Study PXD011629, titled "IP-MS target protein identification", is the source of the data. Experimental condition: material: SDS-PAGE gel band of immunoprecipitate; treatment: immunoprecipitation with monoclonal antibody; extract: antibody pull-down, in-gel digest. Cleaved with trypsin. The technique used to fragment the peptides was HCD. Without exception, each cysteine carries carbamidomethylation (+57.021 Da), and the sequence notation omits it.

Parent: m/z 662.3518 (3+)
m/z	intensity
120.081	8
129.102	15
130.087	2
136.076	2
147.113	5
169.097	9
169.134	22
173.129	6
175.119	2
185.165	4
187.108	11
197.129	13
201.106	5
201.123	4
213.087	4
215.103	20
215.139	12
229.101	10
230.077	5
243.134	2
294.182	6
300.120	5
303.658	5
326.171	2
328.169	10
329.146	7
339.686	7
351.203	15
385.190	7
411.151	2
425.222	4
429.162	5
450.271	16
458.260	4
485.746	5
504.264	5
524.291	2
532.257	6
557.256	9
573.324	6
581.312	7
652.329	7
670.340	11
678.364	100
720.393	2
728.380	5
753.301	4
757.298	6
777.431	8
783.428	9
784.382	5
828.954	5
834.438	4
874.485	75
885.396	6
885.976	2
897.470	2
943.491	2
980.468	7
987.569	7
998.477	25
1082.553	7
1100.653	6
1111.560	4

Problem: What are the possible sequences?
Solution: VDNPDSEKLIPVPMVGFK (99%)

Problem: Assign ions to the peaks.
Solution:
y6	678.364
y8	874.485
b9	998.477
internal PV-CO	169.134
b2	215.103
y4	450.271
y1-H2O	129.102
y3	351.203
internal PV	197.129
internal PDSEKL	670.340
a2	187.108
internal VPM	328.169
internal PM	229.101
internal PDSEK	557.256
imm F	120.081
y7	777.431
y9	987.569
y6(2+)	339.686
internal PMVG	385.190
b9-H2O	980.468
b3	329.146
y5	581.312
y2	294.182
b8	885.396
internal PMVGF	532.257
y10	1100.653
b7	757.298
internal PM-CO	201.106
internal PDSE	429.162
y1	147.113
y15(2+)	828.954
internal PDS	300.120
internal DN	230.077
b10	1111.560
internal PVPM	425.222
internal SEKL	458.260
internal PD	213.087
internal PVPMV	524.291
y1-NH3	130.087
y17(2+)	943.491
y16(2+)	885.976